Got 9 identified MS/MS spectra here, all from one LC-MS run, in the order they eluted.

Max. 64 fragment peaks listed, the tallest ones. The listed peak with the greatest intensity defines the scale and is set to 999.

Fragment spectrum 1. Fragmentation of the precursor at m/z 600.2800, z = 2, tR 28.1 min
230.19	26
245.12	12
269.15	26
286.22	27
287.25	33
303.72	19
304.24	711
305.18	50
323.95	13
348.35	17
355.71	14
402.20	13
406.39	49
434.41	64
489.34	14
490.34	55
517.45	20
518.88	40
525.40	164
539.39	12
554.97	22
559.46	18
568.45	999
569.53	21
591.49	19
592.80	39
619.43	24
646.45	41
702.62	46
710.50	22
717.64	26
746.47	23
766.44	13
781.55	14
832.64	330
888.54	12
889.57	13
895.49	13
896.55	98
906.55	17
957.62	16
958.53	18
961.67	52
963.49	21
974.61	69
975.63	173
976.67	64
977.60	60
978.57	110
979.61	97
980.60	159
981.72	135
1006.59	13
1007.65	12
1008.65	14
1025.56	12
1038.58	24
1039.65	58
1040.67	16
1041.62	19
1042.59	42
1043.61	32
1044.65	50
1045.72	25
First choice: [+304.2071]-EM[+15.9949]EADER
Match probability: 0.99
Elemental formula: C41[13C]7H79N11[15N]2O20S
Monoisotopic mass: 1198.5461 Da
Bonds covered: 4 of 6
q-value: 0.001
Source protein: RNA-binding protein 25 (Rbm25, B2RY56)
Stretches of unproven order: A4-D5, E6-R7
Ion assignments: y_2 = 304.24, y_4 = 490.34, y_5 = 619.43, b_1 = 434.41, b_3 = 710.50, b_5 = 896.55, y_2-H2O = 286.22, y_2-NH3 = 287.25, a_1 = 406.39

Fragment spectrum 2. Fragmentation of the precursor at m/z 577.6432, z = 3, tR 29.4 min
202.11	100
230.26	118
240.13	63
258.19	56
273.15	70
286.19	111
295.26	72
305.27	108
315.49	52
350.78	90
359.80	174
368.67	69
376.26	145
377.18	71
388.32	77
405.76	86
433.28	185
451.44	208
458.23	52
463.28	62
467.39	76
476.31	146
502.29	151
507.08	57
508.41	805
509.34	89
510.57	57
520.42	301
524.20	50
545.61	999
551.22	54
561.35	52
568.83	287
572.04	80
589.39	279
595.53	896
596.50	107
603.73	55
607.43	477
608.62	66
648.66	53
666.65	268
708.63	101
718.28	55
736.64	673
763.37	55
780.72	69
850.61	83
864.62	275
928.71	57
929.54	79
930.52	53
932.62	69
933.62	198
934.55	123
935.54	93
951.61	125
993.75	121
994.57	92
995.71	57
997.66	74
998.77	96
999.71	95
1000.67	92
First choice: [+304.2071]-AGSSEQSNASGK[+304.2071]
Match probability: 0.99
Elemental formula: C58[13C]14H121N17[15N]4O27
Monoisotopic mass: 1729.9092 Da
Bonds covered: 10 of 11
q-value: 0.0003
Source protein: Ribosome quality control complex subunit TCF25 (Tcf25, Q8R3L2)
Stretches of unproven order: G2-S3
Ion assignments: y_1 = 451.44, y_2 = 508.41, y_3 = 595.53, y_4 = 666.65, y_5 = 780.72, b_1 = 376.26, b_3 = 520.42, b_4 = 607.43, b_5 = 736.64, b_6 = 864.62, b_7 = 951.61, b_7^2 = 476.31, b_9^2 = 568.83, y_6-NH3 = 850.61, b_4-H2O = 589.39, b_7-H2O = 933.62, b_7-H2O^2 = 467.39, y_2+i = 509.34, y_3+i = 596.50, b_4+i = 608.62, b_7-H2O+i = 934.55

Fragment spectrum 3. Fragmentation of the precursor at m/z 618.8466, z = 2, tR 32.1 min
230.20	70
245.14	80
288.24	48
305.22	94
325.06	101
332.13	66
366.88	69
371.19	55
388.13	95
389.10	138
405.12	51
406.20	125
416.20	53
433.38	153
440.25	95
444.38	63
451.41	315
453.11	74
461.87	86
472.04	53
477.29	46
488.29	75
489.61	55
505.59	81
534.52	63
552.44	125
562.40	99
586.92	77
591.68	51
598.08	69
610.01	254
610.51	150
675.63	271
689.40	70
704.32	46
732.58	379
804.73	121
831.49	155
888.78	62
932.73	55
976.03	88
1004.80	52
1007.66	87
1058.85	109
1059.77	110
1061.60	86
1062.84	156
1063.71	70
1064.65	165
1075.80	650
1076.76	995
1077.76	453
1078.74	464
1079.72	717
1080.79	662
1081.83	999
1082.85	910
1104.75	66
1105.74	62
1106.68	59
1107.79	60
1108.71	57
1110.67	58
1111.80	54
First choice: [+304.2071]-QEGIVGSSR
Match probability: 0.99
Elemental formula: C45[13C]7H90N14[15N]2O18
Monoisotopic mass: 1235.6795 Da
Bonds covered: 6 of 8
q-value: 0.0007
Source protein: H(+)/Cl(-) exchange transporter 3 (Clcn3, P51791)
Stretches of unproven order: G3-I4
Ion assignments: y_4 = 406.20, y_5 = 505.59, y_7 = 675.63, y_8 = 804.73, b_1 = 433.38, b_2 = 562.40, b_4 = 732.58, b_5 = 831.49, b_6 = 888.78, b_8 = 1062.84, y_2-NH3 = 245.14, y_5-NH3 = 488.29, a_2 = 534.52, precursor-H2O^2 = 610.01, b_8+i = 1063.71

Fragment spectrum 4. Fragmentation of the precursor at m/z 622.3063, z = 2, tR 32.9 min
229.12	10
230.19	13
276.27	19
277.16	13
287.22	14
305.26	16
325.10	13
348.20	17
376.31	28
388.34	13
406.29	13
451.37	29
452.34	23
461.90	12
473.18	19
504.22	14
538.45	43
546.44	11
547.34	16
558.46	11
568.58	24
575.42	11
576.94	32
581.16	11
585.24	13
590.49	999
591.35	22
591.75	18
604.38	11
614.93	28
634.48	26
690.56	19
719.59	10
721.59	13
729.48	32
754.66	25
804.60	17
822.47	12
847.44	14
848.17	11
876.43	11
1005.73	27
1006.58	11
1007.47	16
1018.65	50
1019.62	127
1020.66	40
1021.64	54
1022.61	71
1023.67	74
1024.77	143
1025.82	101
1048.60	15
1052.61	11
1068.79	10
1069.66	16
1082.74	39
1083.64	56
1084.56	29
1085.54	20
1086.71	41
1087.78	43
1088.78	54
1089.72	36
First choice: [+304.2071]-AM[+15.9949]SGSWER
Match probability: 0.90
Elemental formula: C46[13C]7H83N13[15N]2O17S
Monoisotopic mass: 1242.5988 Da
Bonds covered: 3 of 7
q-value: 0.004
Source protein: Reticulophagy regulator 3 (Retreg3, Q9CQV4)
Stretches of unproven order: M2-S3, G4-S5, W6-R8
Ion assignments: y_5 = 634.48, b_1 = 376.31, b_5 = 754.66

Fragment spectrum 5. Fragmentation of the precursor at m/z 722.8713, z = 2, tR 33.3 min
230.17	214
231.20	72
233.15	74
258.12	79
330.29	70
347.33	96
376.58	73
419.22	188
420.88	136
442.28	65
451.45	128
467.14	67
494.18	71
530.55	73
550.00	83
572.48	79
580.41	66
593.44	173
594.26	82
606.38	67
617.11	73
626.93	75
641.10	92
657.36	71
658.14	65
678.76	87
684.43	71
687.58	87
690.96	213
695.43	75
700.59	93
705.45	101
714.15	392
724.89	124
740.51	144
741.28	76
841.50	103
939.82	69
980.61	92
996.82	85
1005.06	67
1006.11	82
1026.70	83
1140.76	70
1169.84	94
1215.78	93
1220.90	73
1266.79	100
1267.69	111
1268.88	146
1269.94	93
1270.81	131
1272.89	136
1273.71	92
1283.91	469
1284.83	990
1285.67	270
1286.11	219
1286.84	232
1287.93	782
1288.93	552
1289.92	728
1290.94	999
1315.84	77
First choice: [+304.2071]-NSSFTQEATR
Match probability: 0.90
Elemental formula: C54[13C]7H98N16[15N]2O22
Monoisotopic mass: 1443.7279 Da
Bonds covered: 6 of 9
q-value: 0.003
Source protein: Tyrosine-protein phosphatase non-receptor type 4 (Ptpn4, Q9WU22)
Stretches of unproven order: Q6-E7, A8-T9
Ion assignments: y_3 = 347.33, y_6 = 705.45, y_9 = 1026.70, b_1 = 419.22, b_3 = 593.44, b_4 = 740.51, b_5 = 841.50, b_9 = 1270.81, y_3-NH3 = 330.29, precursor-H2O^2 = 714.15, b_3+i = 594.26

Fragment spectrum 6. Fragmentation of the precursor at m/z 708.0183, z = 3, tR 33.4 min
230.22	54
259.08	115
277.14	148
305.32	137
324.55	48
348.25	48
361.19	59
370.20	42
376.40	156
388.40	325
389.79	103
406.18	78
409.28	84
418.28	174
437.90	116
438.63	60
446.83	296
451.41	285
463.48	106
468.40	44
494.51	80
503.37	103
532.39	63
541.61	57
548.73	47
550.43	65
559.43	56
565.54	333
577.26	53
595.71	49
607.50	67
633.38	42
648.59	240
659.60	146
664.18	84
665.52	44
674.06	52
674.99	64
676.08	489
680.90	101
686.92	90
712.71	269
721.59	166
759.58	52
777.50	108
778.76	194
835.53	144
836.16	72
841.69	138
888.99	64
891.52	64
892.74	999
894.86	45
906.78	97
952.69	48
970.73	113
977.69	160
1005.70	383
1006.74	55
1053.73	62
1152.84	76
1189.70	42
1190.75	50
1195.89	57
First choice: [+304.2071]-ASSGGGGGGLM[+15.9949]EEM[+15.9949]NK[+304.2071]
Match probability: 0.99
Elemental formula: C73[13C]14H146N20[15N]4O32S2
Monoisotopic mass: 2121.0328 Da
Bonds covered: 13 of 15
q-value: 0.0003
Source protein: Ena/VASP-like protein (Evl, P70429)
Stretches of unproven order: none
Ion assignments: y_1 = 451.41, y_2 = 565.54, y_3 = 712.71, y_4 = 841.69, y_5 = 970.73, y_6^2 = 559.43, b_1 = 376.40, b_2 = 463.48, b_3 = 550.43, b_4 = 607.50, b_6 = 721.59, b_8 = 835.53, b_8^2 = 418.28, b_9 = 892.74, b_9^2 = 446.83, b_10 = 1005.70, b_10^2 = 503.37, b_11 = 1152.84, b_11^2 = 577.26, y_5-H2O = 952.69, y_9-H2O^2 = 664.18, b_9-H2O^2 = 437.90, b_10-H2O^2 = 494.51, b_7 or y_13-NH3^2 = 778.76, b_10+i = 1006.74

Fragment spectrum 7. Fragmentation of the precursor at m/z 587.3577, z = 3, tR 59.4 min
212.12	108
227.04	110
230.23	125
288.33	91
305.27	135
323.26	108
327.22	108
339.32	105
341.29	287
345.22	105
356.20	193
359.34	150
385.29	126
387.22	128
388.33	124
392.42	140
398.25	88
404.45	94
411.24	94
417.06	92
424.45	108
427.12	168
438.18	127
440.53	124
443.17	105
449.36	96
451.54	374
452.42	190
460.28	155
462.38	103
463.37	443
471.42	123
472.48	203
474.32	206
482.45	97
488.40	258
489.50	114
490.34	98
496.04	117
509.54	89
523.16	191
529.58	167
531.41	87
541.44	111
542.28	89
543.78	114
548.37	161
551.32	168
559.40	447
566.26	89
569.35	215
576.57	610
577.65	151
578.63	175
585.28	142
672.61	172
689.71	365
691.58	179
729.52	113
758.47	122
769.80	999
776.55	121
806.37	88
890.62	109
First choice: [+304.2071]-SAILSNTPSLLALR
Match probability: 0.99
Elemental formula: C72[13C]7H139N19[15N]2O23
Monoisotopic mass: 1759.0528 Da
Bonds covered: 11 of 13
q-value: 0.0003
Source protein: Pecanex-like protein 3 (Pcnx3, Q8VI59)
Stretches of unproven order: S9-L10, L13-R14
Ion assignments: y_2 = 288.33, y_3 = 359.34, y_4 = 472.48, y_6 = 672.61, y_7 = 769.80, b_1 = 392.42, b_2 = 463.37, b_3 = 576.57, b_4 = 689.71, b_5 = 776.55, b_6 = 890.62, b_3+i = 577.65

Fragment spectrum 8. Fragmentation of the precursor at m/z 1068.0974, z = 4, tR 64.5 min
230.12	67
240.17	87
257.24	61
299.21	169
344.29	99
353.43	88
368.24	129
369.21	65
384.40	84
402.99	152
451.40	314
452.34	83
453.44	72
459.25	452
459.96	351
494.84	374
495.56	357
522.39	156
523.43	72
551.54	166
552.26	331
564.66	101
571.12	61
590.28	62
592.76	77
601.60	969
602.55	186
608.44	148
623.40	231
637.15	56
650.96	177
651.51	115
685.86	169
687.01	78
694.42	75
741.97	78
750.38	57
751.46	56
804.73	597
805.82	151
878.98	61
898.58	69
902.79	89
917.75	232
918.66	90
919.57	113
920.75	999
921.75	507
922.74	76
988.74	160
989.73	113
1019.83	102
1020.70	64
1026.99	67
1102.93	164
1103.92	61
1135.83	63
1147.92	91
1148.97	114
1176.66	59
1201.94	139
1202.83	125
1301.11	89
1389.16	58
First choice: [+304.2071]-DSTPVIANVVSLASAPAAQPTANTNSVLQGAVPTVTAK[+304.2071]
Match probability: 0.90
Elemental formula: C174[13C]14H316N46[15N]4O61
Monoisotopic mass: 4268.3513 Da
Bonds covered: 14 of 37
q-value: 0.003
Source protein: Zinc finger MYM-type protein 4 (Zmym4, A2A791)
Stretches of unproven order: D1-T3, P4-V5, S11-V27, L28-Q29, G30-A31, P33-V35
Ion assignments: y_1 = 451.40, y_2 = 522.39, y_3 = 623.40, y_6 = 920.75, y_7 = 1019.83, y_9 = 1147.92, y_11 = 1389.16, b_3 = 608.44, b_5 = 804.73, b_5^2 = 402.99, b_6 = 917.75, b_7 = 988.74, b_8 = 1102.93, b_8^2 = 552.26, b_9 = 1201.94, b_9^2 = 601.60, b_10 = 1301.11, y_6-H2O = 902.79, y_1+i = 452.34, y_2+i = 523.43, b_5+i = 805.82, b_6+i = 918.66, y_6+i = 921.75, b_7+i = 989.73, y_7+i = 1020.70, b_8+i = 1103.92, b_9+i = 1202.83

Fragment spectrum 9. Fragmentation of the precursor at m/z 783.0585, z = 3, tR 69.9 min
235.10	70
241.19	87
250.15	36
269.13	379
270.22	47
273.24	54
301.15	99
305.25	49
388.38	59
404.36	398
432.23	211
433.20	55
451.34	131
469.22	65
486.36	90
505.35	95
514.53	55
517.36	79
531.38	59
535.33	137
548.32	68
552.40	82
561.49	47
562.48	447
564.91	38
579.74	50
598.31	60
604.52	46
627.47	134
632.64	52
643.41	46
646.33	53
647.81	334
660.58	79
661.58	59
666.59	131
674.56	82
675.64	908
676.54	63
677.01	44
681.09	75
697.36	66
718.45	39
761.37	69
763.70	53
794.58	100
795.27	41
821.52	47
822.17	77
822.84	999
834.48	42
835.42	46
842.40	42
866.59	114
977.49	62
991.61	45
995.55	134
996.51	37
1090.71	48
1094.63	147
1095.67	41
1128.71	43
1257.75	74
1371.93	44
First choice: [+304.2071]-VTGLFPGNYVESIMHYTD
Match probability: 0.99
Elemental formula: C101[13C]7H160N22[15N]2O32S
Monoisotopic mass: 2346.1527 Da
Bonds covered: 12 of 17
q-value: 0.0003
Stretches of unproven order: P6-N8, S12-I13, H15-Y16, T17-D18
Ion assignments: y_2 = 235.10, y_4 = 535.33, y_5 = 666.59, y_7 = 866.59, y_8 = 995.55, y_9 = 1094.63, y_10 = 1257.75, y_13^2 = 763.70, b_1 = 404.36, b_2 = 505.35, b_3 = 562.48, b_4 = 675.64, b_5 = 822.84, b_8 = 1090.71, b_9^2 = 627.47, b_10^2 = 677.01, y_4-H2O = 517.36, y_6-H2O = 761.37, y_8-H2O = 977.49, a_5 = 794.58, b_4+i = 676.54, y_8+i = 996.51, y_9+i = 1095.67

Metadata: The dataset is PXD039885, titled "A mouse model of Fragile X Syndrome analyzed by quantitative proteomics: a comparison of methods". The sample material stems from Mus musculus. Cryopulverized cerebellum lysed by sonication, DTT/CAA, SP3 cleanup and on-bead Trypsin/LysC digestion; TMTpro labeling and high pH reverse phase fractionation; EASY-nLC 1200, 50 cm EASY-Spray column, Orbitrap Eclipse with MS2, SPS-MS3 or RTS-MS3 acquisition. For digestion, trypsin was used. Spectra from Orbitrap Eclipse, fragmentation method HCD. MS2 resolution: low (0.5 m/z tolerance).